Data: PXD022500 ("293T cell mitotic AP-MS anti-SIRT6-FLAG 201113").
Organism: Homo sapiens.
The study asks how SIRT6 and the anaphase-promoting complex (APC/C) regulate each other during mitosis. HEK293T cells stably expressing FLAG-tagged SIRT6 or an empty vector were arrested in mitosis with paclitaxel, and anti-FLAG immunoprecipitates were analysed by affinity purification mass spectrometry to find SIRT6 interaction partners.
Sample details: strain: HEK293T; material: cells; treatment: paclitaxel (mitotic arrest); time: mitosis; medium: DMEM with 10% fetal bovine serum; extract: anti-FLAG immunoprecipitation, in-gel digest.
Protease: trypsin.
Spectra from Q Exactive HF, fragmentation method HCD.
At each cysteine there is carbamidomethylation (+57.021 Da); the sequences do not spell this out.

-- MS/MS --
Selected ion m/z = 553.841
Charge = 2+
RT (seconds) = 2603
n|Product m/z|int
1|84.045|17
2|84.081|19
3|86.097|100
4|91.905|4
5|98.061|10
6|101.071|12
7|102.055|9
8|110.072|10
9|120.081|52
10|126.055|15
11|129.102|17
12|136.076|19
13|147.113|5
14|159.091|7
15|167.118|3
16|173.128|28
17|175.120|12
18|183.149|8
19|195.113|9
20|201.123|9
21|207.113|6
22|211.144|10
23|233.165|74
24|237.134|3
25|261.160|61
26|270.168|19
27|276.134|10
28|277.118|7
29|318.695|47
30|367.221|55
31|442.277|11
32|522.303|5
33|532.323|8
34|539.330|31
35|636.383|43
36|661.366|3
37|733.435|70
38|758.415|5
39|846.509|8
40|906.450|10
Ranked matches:
* IFLPPPPGIR, high
Explained intensity: 72%
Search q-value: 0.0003
Protein: Probable ATP-dependent RNA helicase DHX40 (DHX40, Q8IX18)
Residues: 330-339
Neutral mass: 1105.667 Da
Matched peaks: 175.120 is y1 | 442.277 is y4 | 539.330 is y5 | 270.168 is y5^2+ | 636.383 is y6 | 318.695 is y6^2+ | 733.435 is y7 | 367.221 is y7^2+ | 261.160 is b2 | 522.303 is y5-NH3 | 233.165 is a2 | 167.118 is int. PP-CO | 183.149 is int. LP-CO | 195.113 is int. PP | 211.144 is int. LP | 86.097 is immonium L/I | 120.081 is immonium F